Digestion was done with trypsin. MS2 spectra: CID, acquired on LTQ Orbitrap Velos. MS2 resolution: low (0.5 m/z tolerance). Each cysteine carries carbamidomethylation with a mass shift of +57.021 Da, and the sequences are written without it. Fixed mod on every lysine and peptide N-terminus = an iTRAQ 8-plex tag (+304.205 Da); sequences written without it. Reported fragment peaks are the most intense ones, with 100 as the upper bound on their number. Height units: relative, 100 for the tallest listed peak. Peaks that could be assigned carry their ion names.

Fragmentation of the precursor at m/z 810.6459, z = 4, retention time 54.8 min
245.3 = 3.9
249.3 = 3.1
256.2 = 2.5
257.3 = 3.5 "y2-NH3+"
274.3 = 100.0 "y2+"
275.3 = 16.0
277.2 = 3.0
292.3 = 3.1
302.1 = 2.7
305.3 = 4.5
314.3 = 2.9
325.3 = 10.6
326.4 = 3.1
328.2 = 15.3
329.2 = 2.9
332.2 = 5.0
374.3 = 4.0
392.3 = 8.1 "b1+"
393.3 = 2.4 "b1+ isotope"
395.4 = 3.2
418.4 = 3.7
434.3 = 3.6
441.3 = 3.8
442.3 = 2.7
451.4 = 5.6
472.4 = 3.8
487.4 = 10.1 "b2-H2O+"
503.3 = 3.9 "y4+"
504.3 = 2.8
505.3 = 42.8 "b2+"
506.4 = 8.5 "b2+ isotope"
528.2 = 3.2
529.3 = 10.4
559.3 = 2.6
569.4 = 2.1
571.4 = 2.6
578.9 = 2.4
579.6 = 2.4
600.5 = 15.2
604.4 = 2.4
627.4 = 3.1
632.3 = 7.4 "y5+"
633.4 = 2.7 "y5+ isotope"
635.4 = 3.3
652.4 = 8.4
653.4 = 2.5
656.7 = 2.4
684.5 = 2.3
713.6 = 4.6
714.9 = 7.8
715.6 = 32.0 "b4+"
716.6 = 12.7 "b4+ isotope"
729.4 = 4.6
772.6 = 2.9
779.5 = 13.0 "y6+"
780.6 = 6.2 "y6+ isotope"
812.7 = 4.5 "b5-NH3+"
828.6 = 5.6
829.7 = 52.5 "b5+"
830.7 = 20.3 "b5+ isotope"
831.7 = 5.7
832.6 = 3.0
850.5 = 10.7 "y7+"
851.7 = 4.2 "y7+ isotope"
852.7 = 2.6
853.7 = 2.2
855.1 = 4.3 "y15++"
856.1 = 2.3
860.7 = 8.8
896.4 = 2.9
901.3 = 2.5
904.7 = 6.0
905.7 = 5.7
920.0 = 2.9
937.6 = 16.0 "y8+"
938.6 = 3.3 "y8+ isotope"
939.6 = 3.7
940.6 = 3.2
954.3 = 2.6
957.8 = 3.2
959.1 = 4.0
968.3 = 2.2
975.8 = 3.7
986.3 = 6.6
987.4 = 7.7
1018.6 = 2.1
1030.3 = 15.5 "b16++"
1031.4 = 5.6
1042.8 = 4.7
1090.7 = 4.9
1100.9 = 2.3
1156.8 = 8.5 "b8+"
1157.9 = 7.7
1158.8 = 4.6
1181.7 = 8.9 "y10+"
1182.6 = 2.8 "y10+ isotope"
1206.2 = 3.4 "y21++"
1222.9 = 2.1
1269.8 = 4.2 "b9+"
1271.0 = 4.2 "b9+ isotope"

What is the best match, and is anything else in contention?
SLPINPDDLYVSVHGM(ox)PFSAM(ox)ENDVR
Match probability: 0.99